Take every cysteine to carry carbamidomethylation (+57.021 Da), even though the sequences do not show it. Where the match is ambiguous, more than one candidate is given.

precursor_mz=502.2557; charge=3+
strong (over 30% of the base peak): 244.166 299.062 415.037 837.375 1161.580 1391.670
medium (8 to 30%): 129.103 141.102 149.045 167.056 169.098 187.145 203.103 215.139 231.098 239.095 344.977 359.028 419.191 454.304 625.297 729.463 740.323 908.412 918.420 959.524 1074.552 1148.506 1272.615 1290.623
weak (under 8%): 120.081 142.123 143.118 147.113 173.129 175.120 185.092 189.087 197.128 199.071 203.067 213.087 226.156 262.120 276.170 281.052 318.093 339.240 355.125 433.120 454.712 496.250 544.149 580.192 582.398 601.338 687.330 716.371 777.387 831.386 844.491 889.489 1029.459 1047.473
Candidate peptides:
* ITESDDDFKPIPK (confident, 99%)
PTMs: none | Monoisotopic mass: 1503.7457 Da | Precursor mass error: -0.3 ppm | Matched intensity: 42%
Marked peaks:
y10	1161.580
y2	244.166
y12	1391.670
y4	454.304
y11	1290.623
y11-H2O	1272.615
a2	187.145
y9	1074.552
b10	1148.506
y1-H2O	129.103
y8	959.524
b2	215.139
y6	729.463
y1	147.113
y2-H2O	226.156
y5	582.398
y7	844.491
internal-SDDD	433.120
y3-H2O	339.240
b2-H2O	197.128
parent-H2O^3	496.250
y12-H2O^2	687.330
F immonium	120.081
internal-SDD	318.093

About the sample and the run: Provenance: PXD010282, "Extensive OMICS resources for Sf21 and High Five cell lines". The study's record names Spodoptera frugiperda and Trichoplusia ni. Experimental condition: strain: High Five; material: cells; extract: tryptic peptides, high pH reversed-phase prefractionated; method: MaxQuant Andromeda peak list, HCD FTMS. The protease used was trypsin. Peaks come from MaxQuant's processed lists, in which most multiply charged fragments are given as 1+.